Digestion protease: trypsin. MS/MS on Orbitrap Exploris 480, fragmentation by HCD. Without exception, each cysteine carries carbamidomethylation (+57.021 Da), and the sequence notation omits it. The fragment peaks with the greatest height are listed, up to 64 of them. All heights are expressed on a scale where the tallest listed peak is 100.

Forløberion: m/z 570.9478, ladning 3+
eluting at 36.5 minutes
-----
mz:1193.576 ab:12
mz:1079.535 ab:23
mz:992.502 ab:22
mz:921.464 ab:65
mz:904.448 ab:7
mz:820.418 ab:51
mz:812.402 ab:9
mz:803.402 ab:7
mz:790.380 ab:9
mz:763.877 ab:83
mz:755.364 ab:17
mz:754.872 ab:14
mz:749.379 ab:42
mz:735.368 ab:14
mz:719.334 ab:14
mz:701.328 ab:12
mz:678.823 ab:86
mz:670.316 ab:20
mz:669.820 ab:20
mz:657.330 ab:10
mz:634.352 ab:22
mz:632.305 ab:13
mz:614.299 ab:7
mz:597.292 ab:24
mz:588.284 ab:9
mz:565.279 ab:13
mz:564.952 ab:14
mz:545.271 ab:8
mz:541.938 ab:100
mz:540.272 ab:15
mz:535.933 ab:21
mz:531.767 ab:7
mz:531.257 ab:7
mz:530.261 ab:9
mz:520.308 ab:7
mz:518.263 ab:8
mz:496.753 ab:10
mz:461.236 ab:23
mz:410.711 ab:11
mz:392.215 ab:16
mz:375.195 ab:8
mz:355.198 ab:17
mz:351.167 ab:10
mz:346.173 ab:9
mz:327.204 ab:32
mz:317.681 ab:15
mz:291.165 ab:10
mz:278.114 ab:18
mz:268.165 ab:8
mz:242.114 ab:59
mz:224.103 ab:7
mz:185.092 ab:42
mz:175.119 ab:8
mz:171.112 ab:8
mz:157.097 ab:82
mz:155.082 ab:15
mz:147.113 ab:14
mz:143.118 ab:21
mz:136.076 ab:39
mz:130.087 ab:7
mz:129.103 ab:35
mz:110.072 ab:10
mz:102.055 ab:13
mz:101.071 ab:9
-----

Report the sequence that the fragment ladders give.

The neutral mass of the precursor (m/z 570.9478, 3+) is 1709.822 Da.

In the y series, reading runs from the C-terminus and begins at water plus a proton (19.018):
y1 147.113: +128.095 = K
y3 291.165: +144.052 = perhaps G + S (order unknown)
y4 392.215: +101.050 = T
y5 520.308: +128.093 = K
y6 634.352: +114.044 = N
y7 749.379: +115.027 = D
y8 820.418: +71.039 = A
y9 921.464: +101.046 = T
y10 992.502: +71.038 = A
y11 1079.535: +87.033 = S
y12 1193.576: +114.041 = N
Subtract the last y ion from the whole peptide (MH+): 517.25 = a gap that this step does not resolve

Beginning at a proton (1.007), read the b ions from the N-terminus:
b2 185.092: +184.085 = perhaps P + S (order unknown)
b3 242.114: +57.022 = G
b4 355.198: +113.084 = L/I
b5 518.263: +163.065 = Y
b6 632.305: +114.042 = N
b7 719.334: +87.029 = S
b8 790.380: +71.046 = A

The steps fix [gap 184.085]GLYNSATADNKT[gap 144.052]K, where a mass stands for residues that they leave open. I and L are not distinguished.

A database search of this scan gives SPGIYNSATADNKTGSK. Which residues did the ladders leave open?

184.085: SP, 184.085 by calculation
144.052: GS, 144.053 by calculation
The whole peptide comes to 1709.822 Da, against 1709.822 measured.

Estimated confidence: 0.99
Explained peaks: 541.938: y16³⁺, 678.823: y13²⁺, 763.877: y15²⁺, 157.097: a2, 921.464: y9, 242.114: b3, 820.418: y8, 185.092: b2, 749.379: y7, 136.076: immonium Y, 129.103: y1-H2O, 327.204: a4, 597.292: y12²⁺, 1079.535: y11, 461.236: y9²⁺, 634.352: y6, 992.502: y10, 143.118: int(GI-CO), 670.316: y13-NH3²⁺, 669.820: y13-H2O²⁺, 278.114: int(YN), 755.364: y15-NH3²⁺, 355.198: b4, 392.215: y4, 540.272: y11²⁺, 317.681: y6²⁺, 155.082: int(PG), 735.368: y14²⁺, 754.872: y15-H2O²⁺, 147.113: y1, 719.334: b7, 632.305: b6, 1193.576: y12, 701.328: b7-H2O, 410.711: y8²⁺, 496.753: y10²⁺, 291.165: y3, 588.284: y12-H2O²⁺, 790.380: b8, 812.402: y16²⁺, 268.165: int(PGI), 375.195: y7²⁺, 518.263: b5, 545.271: int(PGIYN), 171.112: int(GI), 224.103: b3-H2O, 520.308: y5, 130.087: y1-NH3, 614.299: b6-H2O